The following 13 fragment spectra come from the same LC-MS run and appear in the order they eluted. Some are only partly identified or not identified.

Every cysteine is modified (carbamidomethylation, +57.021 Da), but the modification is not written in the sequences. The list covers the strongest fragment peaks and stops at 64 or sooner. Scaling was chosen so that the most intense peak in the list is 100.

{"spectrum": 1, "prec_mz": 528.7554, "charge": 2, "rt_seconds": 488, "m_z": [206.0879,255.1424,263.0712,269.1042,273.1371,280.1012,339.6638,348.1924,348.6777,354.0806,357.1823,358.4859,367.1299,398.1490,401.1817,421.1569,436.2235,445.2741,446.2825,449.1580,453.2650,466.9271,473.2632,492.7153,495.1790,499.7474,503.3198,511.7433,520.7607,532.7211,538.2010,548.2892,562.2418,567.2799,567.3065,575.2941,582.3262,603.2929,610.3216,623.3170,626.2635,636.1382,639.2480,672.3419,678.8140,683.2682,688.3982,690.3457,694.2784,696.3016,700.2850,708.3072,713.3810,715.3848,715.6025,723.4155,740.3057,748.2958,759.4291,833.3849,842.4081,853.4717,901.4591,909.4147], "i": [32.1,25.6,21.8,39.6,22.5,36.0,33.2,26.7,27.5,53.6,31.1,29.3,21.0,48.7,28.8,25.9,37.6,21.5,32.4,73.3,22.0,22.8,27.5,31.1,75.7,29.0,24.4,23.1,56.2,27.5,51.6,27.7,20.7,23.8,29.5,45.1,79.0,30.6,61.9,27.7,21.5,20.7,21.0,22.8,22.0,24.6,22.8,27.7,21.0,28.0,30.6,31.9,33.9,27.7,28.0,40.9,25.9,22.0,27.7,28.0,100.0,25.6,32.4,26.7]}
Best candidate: DVEMHNLAK, probability 0.90
Calculated mass: 1055.5070 Da; Neutral mass: 1055.496 Da
Fragment ions:
m/z 445.2741: y4
m/z 582.3262: y5
m/z 713.3810: y6
m/z 842.4081: y7
m/z 348.6777: y6-NH3++

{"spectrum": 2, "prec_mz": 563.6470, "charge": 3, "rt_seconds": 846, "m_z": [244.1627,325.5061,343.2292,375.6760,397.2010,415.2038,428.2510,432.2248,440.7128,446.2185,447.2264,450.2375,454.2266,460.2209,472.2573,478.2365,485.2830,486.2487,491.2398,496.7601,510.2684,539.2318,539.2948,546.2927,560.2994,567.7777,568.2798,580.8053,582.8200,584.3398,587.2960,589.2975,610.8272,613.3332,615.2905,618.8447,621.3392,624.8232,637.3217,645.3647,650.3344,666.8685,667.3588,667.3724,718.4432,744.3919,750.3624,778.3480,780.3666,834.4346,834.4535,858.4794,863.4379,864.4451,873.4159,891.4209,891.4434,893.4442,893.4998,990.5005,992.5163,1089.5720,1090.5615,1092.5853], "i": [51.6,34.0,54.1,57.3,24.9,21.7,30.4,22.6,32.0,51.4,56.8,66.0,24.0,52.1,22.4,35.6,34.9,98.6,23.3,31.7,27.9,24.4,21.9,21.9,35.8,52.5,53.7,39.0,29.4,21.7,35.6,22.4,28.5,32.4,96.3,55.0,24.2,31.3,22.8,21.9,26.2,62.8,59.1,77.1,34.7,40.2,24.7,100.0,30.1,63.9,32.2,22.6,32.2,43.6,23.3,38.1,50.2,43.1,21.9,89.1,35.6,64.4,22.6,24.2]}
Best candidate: DIKPAATHHYLVVPK, probability 0.99
Calculated mass: 1687.9410 Da; Neutral mass: 1687.919 Da
Fragment ions:
m/z 244.1627: y2
m/z 343.2292: y3
m/z 718.4432: y6
m/z 428.2510: y7++
m/z 582.8200: y10++
m/z 666.8685: y12++
m/z 834.4346: b8
m/z 486.2487: b9++
m/z 567.7777: b10++
m/z 568.2798: b10++ isotope
m/z 667.3724: y12++ isotope

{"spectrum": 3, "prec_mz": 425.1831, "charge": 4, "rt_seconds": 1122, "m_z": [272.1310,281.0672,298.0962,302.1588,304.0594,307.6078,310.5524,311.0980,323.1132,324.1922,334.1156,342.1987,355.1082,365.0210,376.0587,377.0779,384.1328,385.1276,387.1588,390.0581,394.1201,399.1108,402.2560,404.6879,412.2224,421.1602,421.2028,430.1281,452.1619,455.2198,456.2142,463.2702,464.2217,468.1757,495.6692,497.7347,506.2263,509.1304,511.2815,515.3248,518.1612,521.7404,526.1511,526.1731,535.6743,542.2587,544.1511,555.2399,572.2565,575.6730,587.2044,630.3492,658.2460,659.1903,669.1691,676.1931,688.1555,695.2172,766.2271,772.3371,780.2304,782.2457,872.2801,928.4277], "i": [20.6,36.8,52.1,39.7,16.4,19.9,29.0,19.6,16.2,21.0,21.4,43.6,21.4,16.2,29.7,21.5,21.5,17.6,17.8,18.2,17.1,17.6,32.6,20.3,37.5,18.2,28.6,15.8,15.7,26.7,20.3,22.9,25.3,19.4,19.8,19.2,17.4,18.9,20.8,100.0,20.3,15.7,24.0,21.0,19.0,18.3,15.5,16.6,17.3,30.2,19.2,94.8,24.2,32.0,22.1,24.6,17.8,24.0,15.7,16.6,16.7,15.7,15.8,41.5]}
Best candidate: NLCHMDCHDLLNR, probability 0.90
Calculated mass: 1696.7232 Da; Neutral mass: 1696.703 Da
Fragment ions:
m/z 515.3248: y4
m/z 630.3492: y5
m/z 464.2217: y7++
m/z 521.7404: y8++
m/z 272.1310: y2-NH3
m/z 455.2198: y7-H2O++
m/z 526.1731: b8-NH3++

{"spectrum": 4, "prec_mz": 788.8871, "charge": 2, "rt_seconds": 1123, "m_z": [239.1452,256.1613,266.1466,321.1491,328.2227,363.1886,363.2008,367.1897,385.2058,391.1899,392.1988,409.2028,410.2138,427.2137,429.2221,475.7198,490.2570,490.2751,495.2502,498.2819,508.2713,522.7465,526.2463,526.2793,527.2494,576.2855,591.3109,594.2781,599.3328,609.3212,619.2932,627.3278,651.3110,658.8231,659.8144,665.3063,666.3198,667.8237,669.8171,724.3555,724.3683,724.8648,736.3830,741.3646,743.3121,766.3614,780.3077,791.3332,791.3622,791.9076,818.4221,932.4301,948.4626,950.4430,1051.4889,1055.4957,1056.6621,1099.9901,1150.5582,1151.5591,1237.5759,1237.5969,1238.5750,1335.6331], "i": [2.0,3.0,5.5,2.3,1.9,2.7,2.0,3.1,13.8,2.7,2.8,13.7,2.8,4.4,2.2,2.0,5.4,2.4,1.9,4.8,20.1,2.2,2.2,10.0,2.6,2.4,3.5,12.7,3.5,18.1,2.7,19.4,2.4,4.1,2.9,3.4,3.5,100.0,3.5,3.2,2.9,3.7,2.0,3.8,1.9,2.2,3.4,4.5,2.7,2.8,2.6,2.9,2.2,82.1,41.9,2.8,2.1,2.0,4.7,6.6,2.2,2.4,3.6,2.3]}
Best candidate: ELPSVTPSTAGSSSTR, probability 0.99
Calculated mass: 1575.7740 Da; Neutral mass: 1575.760 Da
Fragment ions:
m/z 594.2781: y6
m/z 766.3614: y8
m/z 950.4430: y10
m/z 1051.4889: y11
m/z 526.2463: y11++
m/z 1150.5582: y12
m/z 1237.5969: y13
m/z 619.2932: y13++
m/z 667.8237: y14++
m/z 724.3683: y15++
m/z 427.2137: b4
m/z 526.2793: b5
m/z 627.3278: b6
m/z 932.4301: y10-H2O
m/z 658.8231: y14-H2O++
m/z 409.2028: b4-H2O
m/z 508.2713: b5-H2O
m/z 609.3212: b6-H2O
m/z 599.3328: a6
m/z 385.2058: PSVT internal
m/z 724.8648: y15++ isotope
m/z 1151.5591: y12 isotope

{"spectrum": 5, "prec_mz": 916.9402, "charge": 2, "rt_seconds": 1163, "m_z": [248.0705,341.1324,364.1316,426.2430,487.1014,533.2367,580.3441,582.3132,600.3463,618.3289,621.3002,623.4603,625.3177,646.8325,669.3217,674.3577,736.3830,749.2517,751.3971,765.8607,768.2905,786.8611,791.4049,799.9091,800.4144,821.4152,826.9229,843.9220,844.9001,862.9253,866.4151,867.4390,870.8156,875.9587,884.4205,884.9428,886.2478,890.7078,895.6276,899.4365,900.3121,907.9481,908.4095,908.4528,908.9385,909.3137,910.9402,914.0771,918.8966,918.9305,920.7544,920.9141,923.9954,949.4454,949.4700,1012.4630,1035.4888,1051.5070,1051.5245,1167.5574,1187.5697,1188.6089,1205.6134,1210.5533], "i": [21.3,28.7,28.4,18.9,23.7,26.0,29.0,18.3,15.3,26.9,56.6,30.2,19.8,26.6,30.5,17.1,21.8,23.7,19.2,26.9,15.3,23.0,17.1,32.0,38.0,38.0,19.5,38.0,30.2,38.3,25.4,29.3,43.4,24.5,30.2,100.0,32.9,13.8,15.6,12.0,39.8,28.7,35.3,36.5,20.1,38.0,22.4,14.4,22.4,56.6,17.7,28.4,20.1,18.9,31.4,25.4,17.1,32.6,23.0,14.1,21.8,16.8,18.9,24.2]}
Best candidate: SM[Oxidation]QLGLHTQTVSCLNK, probability 0.90
Calculated mass: 1831.8921 Da; Neutral mass: 1831.866 Da
Fragment ions:
m/z 621.3002: y5
m/z 821.4152: y7
m/z 949.4700: y8
m/z 1187.5697: y10
m/z 799.9091: y14++
m/z 533.2367: b5
m/z 884.4205: b8
m/z 1012.4630: b9
m/z 786.8611: b14++
m/z 791.4049: y14-NH3++
m/z 866.4151: b8-H2O
m/z 884.9428: precursor-CH4SO++
m/z 907.9481: precursor-H2O++
m/z 908.4528: precursor-NH3++
m/z 800.4144: y14++ isotope

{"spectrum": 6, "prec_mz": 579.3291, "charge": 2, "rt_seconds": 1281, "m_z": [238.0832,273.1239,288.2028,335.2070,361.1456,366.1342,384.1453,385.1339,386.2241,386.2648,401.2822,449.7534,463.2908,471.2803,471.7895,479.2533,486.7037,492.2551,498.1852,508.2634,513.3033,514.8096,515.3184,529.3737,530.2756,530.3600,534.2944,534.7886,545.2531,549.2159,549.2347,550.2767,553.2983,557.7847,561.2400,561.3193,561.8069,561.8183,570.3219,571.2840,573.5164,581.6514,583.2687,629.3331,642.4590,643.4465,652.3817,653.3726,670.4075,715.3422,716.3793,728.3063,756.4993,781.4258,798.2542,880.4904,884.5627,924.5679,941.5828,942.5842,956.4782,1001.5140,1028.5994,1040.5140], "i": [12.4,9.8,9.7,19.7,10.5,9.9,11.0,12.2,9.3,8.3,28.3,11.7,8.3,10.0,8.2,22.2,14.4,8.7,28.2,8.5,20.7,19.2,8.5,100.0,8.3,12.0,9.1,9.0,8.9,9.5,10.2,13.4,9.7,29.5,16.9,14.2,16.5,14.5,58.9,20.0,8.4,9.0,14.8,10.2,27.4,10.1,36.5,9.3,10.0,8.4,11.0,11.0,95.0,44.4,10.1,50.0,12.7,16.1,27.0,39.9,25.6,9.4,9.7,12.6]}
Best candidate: ESGQNIKILR, probability 0.99
Calculated mass: 1156.6564 Da; Neutral mass: 1156.644 Da
Fragment ions:
m/z 288.2028: y2
m/z 401.2822: y3
m/z 529.3737: y4
m/z 642.4590: y5
m/z 756.4993: y6
m/z 884.5627: y7
m/z 941.5828: y8
m/z 1028.5994: y9
m/z 514.8096: y9++
m/z 924.5679: y8-NH3
m/z 384.1453: b4-H2O
m/z 385.1339: b4-NH3
m/z 498.1852: b5-H2O
m/z 570.3219: precursor-H2O++

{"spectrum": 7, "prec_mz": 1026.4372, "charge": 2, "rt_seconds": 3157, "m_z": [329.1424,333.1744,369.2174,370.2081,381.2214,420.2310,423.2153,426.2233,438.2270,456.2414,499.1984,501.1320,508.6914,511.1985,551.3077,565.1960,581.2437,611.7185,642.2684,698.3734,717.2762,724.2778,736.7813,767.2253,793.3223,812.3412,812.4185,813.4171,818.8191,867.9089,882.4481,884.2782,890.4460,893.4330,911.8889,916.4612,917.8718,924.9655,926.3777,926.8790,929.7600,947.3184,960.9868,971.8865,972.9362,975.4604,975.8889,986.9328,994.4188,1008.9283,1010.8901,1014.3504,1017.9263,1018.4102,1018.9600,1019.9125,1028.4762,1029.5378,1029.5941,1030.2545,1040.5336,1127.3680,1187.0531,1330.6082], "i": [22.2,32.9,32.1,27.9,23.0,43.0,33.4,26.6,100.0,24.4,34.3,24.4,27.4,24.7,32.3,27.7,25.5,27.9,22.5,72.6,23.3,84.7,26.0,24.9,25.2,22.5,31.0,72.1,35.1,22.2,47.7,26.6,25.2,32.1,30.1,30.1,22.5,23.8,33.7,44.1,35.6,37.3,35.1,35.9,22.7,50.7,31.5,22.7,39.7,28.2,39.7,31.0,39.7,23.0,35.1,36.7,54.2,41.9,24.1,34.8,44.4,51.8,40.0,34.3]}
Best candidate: LSCM[Oxidation]TNCEDINFLGFSK, probability 0.90
Calculated mass: 2050.8798 Da; Neutral mass: 2050.860 Da
Fragment ions:
m/z 438.2270: y4
m/z 551.3077: y5
m/z 698.3734: y6
m/z 812.4185: y7
m/z 1040.5336: y9
m/z 926.3777: y15++
m/z 1127.3680: b9
m/z 917.8718: y15-NH3++
m/z 1017.9263: precursor-NH3++
m/z 926.8790: y15++ isotope

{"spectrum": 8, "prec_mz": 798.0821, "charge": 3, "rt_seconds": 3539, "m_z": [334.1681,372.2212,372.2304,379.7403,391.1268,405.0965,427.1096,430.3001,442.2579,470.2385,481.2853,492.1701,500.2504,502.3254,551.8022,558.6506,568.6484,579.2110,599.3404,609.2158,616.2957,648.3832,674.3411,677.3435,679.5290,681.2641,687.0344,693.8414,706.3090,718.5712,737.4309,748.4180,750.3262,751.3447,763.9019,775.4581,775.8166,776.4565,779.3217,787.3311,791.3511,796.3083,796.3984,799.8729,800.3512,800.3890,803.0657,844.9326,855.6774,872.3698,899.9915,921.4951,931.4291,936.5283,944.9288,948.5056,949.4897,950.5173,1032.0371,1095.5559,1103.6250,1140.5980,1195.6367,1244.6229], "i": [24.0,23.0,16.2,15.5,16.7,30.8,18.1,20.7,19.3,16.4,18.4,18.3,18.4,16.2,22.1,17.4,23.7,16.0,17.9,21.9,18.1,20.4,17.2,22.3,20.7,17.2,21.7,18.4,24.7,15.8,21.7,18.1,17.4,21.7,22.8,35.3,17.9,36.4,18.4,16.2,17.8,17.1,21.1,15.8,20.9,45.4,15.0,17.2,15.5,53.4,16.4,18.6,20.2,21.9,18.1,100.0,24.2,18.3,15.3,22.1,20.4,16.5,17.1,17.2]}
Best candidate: LGYYPYIDLTTGVTVHGGIPQK, probability 0.60 or something else, probability 0.40
Neutral mass: 2391.224 Da
Fragment ions:
m/z 372.2212: y3
m/z 599.3404: y6
m/z 936.5283: y9
m/z 899.9915: y17++
m/z 948.5056: y18++
m/z 334.1681: b3

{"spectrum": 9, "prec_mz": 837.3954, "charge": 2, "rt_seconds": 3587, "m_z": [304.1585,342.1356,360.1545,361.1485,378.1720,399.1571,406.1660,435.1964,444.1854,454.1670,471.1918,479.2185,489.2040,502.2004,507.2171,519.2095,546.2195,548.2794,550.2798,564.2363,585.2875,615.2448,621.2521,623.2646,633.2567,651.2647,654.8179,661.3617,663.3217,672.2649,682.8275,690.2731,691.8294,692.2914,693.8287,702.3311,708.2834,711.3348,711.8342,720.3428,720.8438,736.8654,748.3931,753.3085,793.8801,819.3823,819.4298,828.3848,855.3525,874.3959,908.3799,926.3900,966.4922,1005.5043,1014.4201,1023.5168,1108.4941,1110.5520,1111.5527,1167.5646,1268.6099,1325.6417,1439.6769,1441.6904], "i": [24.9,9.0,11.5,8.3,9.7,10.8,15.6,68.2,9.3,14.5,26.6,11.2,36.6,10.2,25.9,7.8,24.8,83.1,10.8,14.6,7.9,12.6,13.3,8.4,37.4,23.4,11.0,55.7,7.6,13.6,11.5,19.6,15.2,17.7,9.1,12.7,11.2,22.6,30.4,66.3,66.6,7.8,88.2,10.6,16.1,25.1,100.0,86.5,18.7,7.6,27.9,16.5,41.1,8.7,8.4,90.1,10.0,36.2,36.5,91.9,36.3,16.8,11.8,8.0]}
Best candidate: YERDSNFLTMLER, probability 0.90
Calculated mass: 1672.7879 Da; Neutral mass: 1672.776 Da
Fragment ions:
m/z 304.1585: y2
m/z 548.2794: y4
m/z 1023.5168: y8
m/z 1110.5520: y9
m/z 564.2363: b4
m/z 651.2647: b5
m/z 1005.5043: y8-H2O
m/z 682.8275: y11-NH3++
m/z 546.2195: b4-H2O
m/z 633.2567: b5-H2O
m/z 1108.4941: b9-H2O
m/z 828.3848: precursor-H2O++
m/z 1111.5527: y9 isotope

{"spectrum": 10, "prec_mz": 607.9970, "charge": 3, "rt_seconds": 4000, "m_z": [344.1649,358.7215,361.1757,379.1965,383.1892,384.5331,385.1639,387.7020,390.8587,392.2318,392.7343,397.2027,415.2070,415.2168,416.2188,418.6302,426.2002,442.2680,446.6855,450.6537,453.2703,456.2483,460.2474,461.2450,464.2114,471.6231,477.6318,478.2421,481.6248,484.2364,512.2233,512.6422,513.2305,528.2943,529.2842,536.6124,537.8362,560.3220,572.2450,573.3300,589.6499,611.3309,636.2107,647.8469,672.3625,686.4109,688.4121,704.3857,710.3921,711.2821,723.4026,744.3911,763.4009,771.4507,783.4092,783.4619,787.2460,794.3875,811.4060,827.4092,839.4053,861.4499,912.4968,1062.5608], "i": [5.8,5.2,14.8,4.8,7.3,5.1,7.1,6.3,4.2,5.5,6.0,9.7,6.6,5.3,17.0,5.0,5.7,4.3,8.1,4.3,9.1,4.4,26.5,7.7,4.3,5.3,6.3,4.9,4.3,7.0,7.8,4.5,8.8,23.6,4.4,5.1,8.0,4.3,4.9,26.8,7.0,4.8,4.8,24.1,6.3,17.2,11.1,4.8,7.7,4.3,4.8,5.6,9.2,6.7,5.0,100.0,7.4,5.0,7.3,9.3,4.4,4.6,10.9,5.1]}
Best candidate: TVDVLPEGVEPLLVEGR, probability 0.99
Calculated mass: 1820.9884 Da; Neutral mass: 1820.969 Da
Fragment ions:
m/z 361.1757: y3
m/z 460.2474: y4
m/z 573.3300: y5
m/z 686.4109: y6
m/z 783.4619: y7
m/z 392.2318: y7++
m/z 912.4968: y8
m/z 647.8469: y12++
m/z 704.3857: y13++
m/z 415.2168: b4
m/z 528.2943: b5
m/z 811.4060: b8
m/z 397.2027: b4-H2O
m/z 783.4092: a8
m/z 383.1892: PEGV internal

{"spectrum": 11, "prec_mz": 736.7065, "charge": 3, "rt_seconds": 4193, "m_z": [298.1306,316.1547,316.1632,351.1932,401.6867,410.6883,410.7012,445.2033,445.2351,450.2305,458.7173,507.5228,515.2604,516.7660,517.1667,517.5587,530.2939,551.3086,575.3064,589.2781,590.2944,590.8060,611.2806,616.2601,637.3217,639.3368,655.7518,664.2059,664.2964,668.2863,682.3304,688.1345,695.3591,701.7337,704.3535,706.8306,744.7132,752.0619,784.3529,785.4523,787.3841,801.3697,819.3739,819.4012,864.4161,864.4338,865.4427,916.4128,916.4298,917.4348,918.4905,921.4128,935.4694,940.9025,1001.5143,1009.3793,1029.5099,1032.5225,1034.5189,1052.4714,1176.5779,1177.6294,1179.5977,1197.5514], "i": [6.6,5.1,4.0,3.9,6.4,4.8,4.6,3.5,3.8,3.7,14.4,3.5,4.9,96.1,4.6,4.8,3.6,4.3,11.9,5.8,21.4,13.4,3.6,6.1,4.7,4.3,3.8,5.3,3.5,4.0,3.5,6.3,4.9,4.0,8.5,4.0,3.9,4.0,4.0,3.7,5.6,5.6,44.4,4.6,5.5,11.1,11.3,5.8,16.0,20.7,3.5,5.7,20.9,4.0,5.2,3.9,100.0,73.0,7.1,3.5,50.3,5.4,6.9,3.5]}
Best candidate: KGELFEDPLFPAEPSSLGFK, probability 0.90
Calculated mass: 2207.1150 Da; Neutral mass: 2207.098 Da
Fragment ions:
m/z 351.1932: y3
m/z 551.3086: y5
m/z 864.4338: y8
m/z 935.4694: y9
m/z 1032.5225: y10
m/z 516.7660: y10++
m/z 1179.5977: y11
m/z 590.2944: y11++
m/z 695.3591: y13++
m/z 575.3064: b5
m/z 704.3535: b6
m/z 819.3739: b7
m/z 916.4298: b8
m/z 458.7173: b8++
m/z 1029.5099: b9
m/z 515.2604: b9++
m/z 1176.5779: b10
m/z 637.3217: b11++
m/z 801.3697: b7-H2O
m/z 1001.5143: a9
m/z 316.1632: FPA internal
m/z 445.2033: FPAE internal
m/z 865.4427: y8 isotope

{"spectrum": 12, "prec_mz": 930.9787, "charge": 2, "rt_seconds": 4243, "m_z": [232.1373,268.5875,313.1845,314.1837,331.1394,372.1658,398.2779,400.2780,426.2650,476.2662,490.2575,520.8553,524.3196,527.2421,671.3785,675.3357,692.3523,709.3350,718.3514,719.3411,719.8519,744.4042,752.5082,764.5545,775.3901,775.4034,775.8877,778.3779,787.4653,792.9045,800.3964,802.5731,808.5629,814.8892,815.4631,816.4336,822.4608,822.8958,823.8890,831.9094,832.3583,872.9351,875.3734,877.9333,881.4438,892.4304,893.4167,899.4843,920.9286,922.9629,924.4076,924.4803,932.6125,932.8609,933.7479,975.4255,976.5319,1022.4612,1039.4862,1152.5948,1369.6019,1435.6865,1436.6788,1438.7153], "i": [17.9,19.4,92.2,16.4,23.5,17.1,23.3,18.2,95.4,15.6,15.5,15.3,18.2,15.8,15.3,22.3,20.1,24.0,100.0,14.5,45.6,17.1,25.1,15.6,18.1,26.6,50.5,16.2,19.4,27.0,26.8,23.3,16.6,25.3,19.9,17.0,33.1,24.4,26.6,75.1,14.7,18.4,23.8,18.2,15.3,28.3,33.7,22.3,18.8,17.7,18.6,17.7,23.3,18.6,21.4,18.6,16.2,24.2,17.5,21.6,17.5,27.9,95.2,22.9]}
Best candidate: VVNLPADLFNSVM[Oxidation]NVGR, probability 0.99
Calculated mass: 1859.9564 Da; Neutral mass: 1859.943 Da
Fragment ions:
m/z 232.1373: y2
m/z 778.3779: y7
m/z 892.4304: y8
m/z 1039.4862: y9
m/z 1152.5948: y10
m/z 1435.6865: y13
m/z 718.3514: y13++
m/z 831.9094: y15++
m/z 881.4438: y16++
m/z 313.1845: b3
m/z 426.2650: b4
m/z 822.4608: b8
m/z 314.1837: y3-NH3
m/z 1022.4612: y9-NH3
m/z 709.3350: y13-H2O++
m/z 822.8958: y15-H2O++
m/z 872.9351: y16-NH3++
m/z 692.3523: b7-NH3

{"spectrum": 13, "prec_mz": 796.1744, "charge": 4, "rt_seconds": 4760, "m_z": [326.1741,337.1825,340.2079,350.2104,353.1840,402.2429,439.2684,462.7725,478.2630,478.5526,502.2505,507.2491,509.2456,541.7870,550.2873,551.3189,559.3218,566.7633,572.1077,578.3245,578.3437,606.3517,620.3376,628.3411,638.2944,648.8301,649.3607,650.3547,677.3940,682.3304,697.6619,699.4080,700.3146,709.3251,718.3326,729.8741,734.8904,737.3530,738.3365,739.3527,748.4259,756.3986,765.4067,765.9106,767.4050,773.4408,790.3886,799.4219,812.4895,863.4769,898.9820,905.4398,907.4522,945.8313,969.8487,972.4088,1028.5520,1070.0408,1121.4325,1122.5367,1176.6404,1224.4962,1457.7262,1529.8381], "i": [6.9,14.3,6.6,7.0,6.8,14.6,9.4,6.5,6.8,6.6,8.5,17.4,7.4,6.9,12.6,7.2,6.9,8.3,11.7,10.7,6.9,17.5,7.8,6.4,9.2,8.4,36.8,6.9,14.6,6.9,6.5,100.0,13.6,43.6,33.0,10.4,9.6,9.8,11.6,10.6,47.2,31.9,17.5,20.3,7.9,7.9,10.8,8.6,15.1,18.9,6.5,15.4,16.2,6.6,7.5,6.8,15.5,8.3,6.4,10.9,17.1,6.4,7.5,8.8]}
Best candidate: AAPAPAAVVPPTGPGMAPVPTGVFTDIPISNIR, probability 0.90
Calculated mass: 3180.7005 Da; Neutral mass: 3180.668 Da
Fragment ions:
m/z 402.2429: y3
m/z 699.4080: y6
m/z 350.2104: y6++
m/z 812.4895: y7
m/z 1028.5520: y9
m/z 1529.8381: y14
m/z 765.4067: y14++
m/z 863.4769: y16++
m/z 898.9820: y17++
m/z 1070.0408: y21++
m/z 550.2873: b7
m/z 649.3607: b8
m/z 748.4259: b9
m/z 756.3986: y14-H2O++
m/z 337.1825: APAP internal
m/z 507.2491: PPTGPG internal
m/z 765.9106: y14++ isotope

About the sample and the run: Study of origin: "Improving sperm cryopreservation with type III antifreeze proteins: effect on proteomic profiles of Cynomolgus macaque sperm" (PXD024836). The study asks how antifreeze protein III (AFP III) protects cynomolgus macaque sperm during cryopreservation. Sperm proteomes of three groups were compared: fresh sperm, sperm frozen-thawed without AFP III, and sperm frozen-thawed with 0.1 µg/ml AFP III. Experimental condition: organism: Macaca fascicularis; material: sperm. Peptides were generated by digestion with trypsin. The mass spectrometer used for acquisition was timsTOF Pro.